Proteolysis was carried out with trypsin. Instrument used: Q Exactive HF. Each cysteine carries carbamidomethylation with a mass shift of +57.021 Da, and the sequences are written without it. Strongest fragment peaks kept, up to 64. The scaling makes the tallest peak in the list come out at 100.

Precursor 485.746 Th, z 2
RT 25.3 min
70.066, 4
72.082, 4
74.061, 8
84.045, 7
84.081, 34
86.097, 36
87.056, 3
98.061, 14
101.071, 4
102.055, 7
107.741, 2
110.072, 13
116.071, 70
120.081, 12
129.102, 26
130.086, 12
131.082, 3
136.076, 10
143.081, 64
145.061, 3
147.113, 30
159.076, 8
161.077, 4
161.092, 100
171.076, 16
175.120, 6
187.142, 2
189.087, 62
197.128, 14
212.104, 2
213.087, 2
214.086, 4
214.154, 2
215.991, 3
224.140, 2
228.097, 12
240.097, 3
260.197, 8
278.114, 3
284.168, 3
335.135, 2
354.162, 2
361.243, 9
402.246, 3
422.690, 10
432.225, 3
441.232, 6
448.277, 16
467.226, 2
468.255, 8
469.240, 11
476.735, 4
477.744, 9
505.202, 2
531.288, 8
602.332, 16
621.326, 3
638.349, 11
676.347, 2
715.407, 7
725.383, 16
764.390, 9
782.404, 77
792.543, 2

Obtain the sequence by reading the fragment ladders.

The precursor's neutral mass is 969.477 Da, given m/z 485.746 and charge 2+.

The y ions, taken from the C-terminus, build up from water plus a proton (19.018):
y1 147.113: +128.095 = K
y2 260.197: +113.084 = L/I
y3 361.243: +101.046 = T
y4 448.277: +87.034 = S
y5 638.349: +190.072 = W(+3.99)
y6 725.383: +87.034 = S
y7 782.404: +57.021 = G
The gap from the last y ion to the whole peptide (MH+) is 188.08, which corresponds to tentatively G + M, or S + T, order unknown

Partial sequence: [188.08]GSW[+3.9949]STLK. I and L are not distinguished.

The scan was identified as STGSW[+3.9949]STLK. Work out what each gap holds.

188.08: ST, 188.080 by calculation
Whole peptide: calculated 969.477 Da, measured 969.477.

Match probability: 90%
Peak labels: {"74.061": "immonium T", "84.081": "immonium K-NH3", "86.097": "immonium L/I", "129.102": "y1-H2O", "130.086": "y1-NH3", "131.082": "int(TG-CO)", "145.061": "int(GS)", "147.113": "y1", "159.076": "int(TG)", "161.092": "a2", "171.076": "b2-H2O", "189.087": "b2", "228.097": "b3-H2O", "260.197": "y2", "278.114": "int(SW[+3.9949])", "335.135": "int(GSW[+3.9949])", "361.243": "y3", "448.277": "y4", "476.735": "prec-H2O(2+)", "505.202": "b5-H2O", "621.326": "y5-NH3", "638.349": "y5", "725.383": "y6", "764.390": "y7-H2O", "782.404": "y7"}